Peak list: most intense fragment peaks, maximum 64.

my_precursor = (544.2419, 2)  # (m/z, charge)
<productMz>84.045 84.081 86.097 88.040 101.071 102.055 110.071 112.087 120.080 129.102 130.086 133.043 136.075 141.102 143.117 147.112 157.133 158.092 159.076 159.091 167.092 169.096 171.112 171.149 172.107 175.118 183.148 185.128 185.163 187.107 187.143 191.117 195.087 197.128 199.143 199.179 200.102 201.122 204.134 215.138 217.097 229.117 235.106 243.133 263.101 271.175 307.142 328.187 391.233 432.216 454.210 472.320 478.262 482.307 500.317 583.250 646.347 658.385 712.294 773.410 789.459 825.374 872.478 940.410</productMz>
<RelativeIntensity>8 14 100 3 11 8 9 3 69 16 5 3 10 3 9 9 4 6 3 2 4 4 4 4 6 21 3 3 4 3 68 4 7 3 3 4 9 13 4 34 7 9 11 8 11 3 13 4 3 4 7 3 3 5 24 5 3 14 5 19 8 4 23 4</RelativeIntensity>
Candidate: FDLEEFC[Carbamidomethyl]K (confident)
Molecular formula: C49H70N10O16S
Precursor mass error: +0.0 ppm
Explained intensity: 42%
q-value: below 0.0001
From protein: Coumaryl-coa ligase (CCL1, B7FT13)
Position in protein: 245-252
Observed mass: 1086.469 Da
Residues the ladder does not order: none
Fragment assignments: imm(E-H2O) = 84.045, imm(K-NH3) = 84.081, imm(L/I) = 86.097, imm(D) = 88.040, imm(E) = 102.055, imm(F) = 120.080, y1-H2O = 129.102, y1-NH3 = 130.086, imm(C(cam)) = 133.043, y1 = 147.112, a2 = 235.106, b2 = 263.101, y2 = 307.142, y3 = 454.210, y4 = 583.250, y5 = 712.294, y6 = 825.374, y7 = 940.410

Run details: This one is from Phaeodactylum tricornutum. Sample conditions: material: cells. Proteolysis: trypsin. Source instrument: Q Exactive Plus.